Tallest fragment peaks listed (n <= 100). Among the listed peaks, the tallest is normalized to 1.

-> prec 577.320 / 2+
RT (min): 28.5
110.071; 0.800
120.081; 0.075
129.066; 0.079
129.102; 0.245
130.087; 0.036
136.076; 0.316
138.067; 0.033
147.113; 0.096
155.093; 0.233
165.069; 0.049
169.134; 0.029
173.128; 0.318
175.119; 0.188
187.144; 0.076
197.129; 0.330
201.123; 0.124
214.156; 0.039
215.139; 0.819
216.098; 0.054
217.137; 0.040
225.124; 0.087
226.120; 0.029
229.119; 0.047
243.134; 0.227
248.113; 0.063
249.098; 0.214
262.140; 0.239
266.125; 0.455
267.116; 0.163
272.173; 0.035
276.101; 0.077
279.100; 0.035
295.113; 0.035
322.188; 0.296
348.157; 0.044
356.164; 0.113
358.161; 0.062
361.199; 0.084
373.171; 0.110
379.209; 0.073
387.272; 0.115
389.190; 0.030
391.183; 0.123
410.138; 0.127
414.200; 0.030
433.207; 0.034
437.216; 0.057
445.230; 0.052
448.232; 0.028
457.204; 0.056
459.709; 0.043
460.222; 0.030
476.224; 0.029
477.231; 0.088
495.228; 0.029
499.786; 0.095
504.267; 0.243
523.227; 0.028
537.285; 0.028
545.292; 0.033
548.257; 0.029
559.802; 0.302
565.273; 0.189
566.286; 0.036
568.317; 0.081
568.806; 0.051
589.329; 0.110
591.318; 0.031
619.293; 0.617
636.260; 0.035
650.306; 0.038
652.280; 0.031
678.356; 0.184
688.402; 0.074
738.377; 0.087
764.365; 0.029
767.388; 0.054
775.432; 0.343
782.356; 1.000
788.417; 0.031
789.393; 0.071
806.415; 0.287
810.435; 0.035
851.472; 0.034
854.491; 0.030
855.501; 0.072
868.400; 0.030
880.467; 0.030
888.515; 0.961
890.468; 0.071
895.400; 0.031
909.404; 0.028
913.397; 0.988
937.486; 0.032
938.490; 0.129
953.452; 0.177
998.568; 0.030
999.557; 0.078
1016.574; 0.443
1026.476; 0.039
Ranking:
- HQLSVSDLVR (near certain)
Modifications: none | Molecular formula: C49H84N16O16 | Share of listed intensity explained: 29% | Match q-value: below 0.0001 | Order not fixed by the main ion series: S6-D7, L8-V9
Ion assignments: immonium H = 110.07 | y1 = 175.12 | b2-H2O = 248.11 | b2-NH3 = 249.10 | b2 = 266.13 | b3-H2O = 361.20 | b3 = 379.21 | y3 = 387.27 | b4-H2O = 448.23 | y9-H2O(2+) = 499.79 | p-H2O(2+) = 568.32 | p-NH3(2+) = 568.81 | y5 = 589.33 | y6 = 688.40 | y7 = 775.43 | y8 = 888.52 | y9-H2O = 998.57 | y9 = 1016.57
Likely also present: EIMYDLEDK (2+), giving y1 = 147.11 | b2 = 243.13 | y2 = 262.14 | y3 = 391.18 | y4 = 504.27 | y5 = 619.29 | y6 = 782.36 | y7 = 913.40 | y8 = 1026.48

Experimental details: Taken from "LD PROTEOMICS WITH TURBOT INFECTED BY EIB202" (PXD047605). Sample species: Scophthalmus maximus. The peptides come from proteins digested with trypsin. MS2 spectra: HCD, acquired on Q Exactive HF.